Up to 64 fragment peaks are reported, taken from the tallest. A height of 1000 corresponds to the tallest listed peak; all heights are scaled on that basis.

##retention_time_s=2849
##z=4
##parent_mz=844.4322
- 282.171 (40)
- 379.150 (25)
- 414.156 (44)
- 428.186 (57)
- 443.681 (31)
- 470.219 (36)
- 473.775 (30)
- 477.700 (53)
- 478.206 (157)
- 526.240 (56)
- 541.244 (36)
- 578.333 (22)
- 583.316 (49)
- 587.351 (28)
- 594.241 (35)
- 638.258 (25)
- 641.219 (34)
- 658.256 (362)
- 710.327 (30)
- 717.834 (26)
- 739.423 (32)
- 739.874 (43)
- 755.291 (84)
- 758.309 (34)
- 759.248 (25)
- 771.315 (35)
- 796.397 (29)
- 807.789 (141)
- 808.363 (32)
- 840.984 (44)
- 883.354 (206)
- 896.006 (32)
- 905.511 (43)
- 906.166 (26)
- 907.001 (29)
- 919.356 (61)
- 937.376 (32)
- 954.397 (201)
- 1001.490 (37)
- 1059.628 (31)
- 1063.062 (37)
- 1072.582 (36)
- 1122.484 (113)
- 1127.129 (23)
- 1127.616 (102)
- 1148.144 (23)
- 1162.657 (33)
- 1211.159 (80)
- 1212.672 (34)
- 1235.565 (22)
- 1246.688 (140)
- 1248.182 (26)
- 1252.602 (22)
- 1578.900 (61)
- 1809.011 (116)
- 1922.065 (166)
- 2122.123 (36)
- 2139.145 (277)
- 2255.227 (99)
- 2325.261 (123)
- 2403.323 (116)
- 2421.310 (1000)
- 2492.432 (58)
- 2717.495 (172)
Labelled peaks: 2421.310 -> y(21), 658.256 -> b(6), 883.354 -> b(8), 954.397 -> b(9), 2717.495 -> y(24), 1922.065 -> y(17), 807.789 -> y(21)^3+, 1246.688 -> y(22)^2+, 1809.011 -> y(16), 2403.323 -> y(21)-H2O, 1122.484 -> b(11), 755.291 -> b(7), 1211.159 -> y(21)^2+, 1578.900 -> y(14), 583.316 -> y(5), 414.156 -> b(4), 2122.123 -> y(18)-H2O, 541.244 -> int PM[+15.9949]PQA, 641.219 -> b(6)-NH3, 1162.657 -> y(20)^2+, 739.423 -> y(13)^2+, 896.006 -> y(16)-H2O^2+, 937.376 -> b(9)-NH3, 1059.628 -> y(9), 473.775 -> y(8)^2+, 1127.129 -> y(19)^2+, 1235.565 -> b(12)
What it could be:
1. NPSDPM[+15.9949]PQAPALW[+31.9898]IETTAYALLHLLLHEGK: 45%
2. NPSDP[+15.9949]MPQAPALW[+31.9898]IETTAYALLHLLLHEGK: 35%
3. NP[+15.9949]SDPMPQAPALW[+31.9898]IETTAYALLHLLLHEGK: 5%
Same sequence; the site is what is uncertain.
Precursor neutral mass: 3373.700 Da

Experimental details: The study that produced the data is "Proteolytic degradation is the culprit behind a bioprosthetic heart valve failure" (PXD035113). Source species: Homo sapiens. The peptides result from digestion with trypsin. Acquisition instrument: maXis.